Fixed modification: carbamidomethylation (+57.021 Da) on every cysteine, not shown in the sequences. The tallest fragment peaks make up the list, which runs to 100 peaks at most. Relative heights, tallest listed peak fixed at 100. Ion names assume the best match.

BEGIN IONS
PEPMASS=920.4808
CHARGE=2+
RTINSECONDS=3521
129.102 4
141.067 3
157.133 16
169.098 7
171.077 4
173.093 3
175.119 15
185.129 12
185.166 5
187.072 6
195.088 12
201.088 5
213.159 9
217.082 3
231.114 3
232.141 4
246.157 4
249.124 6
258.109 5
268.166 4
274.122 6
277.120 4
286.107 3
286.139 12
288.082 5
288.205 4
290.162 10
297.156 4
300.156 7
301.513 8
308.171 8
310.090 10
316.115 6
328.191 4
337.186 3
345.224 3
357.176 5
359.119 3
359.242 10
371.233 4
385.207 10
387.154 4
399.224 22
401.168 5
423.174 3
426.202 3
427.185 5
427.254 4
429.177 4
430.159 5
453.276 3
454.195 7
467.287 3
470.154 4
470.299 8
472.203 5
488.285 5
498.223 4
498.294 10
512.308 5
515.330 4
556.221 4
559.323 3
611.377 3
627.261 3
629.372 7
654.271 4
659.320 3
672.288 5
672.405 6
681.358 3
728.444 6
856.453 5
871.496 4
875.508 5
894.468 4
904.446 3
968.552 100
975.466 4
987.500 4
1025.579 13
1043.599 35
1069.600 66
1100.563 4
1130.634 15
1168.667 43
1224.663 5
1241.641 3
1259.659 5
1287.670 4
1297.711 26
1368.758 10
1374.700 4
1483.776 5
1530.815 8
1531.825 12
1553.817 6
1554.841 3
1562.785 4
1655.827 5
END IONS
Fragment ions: 175.119 y(1), 288.205 y(2), 359.242 y(3), 488.285 y(4), 559.323 y(5), 672.405 y(6), 871.496 y(8), 968.552 y(9), 1069.600 y(10), 1168.667 y(11), 1297.711 y(12), 1368.758 y(13), 1483.776 y(14), 1655.827 y(16), 185.129 b(2), 357.176 b(4), 472.203 b(5), 672.288 b(7), 454.195 b(5)-H2O, 654.271 b(7)-H2O, 157.133 a(2), 169.098 int. PA, 173.093 int. AE-CO, 187.072 int. DA, 201.088 int. AE, 286.139 int. LGD, 288.082 int. GDD, 297.156 int. PAQ, 300.156 int. AEV, 316.115 int. DAE, 359.119 int. GDDA, 385.207 int. LAEA, 401.168 int. LGDD
Suggested sequence: ALGDDAEVTPAQLAEALR
ID confidence: very strong, 99%
Modified residues: none; Elemental formula: C78H130N22O29; Theoretical neutral mass: 1838.9374 Da; Explained intensity: 52%; Bond coverage: 14 of 17; Measured neutral mass: 1838.947 Da; Order not shown by the fragments: A1-L2, G3-D4, A11-Q12

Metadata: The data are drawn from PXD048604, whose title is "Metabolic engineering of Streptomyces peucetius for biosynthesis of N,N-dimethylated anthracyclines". Species: Streptomyces peucetius subsp. caesius. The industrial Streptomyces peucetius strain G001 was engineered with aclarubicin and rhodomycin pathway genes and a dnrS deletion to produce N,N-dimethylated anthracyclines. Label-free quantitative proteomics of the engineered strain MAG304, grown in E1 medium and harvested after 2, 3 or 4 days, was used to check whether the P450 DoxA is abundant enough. Enzyme: trypsin. MS instrument: Q Exactive HF | fragmentation: HCD.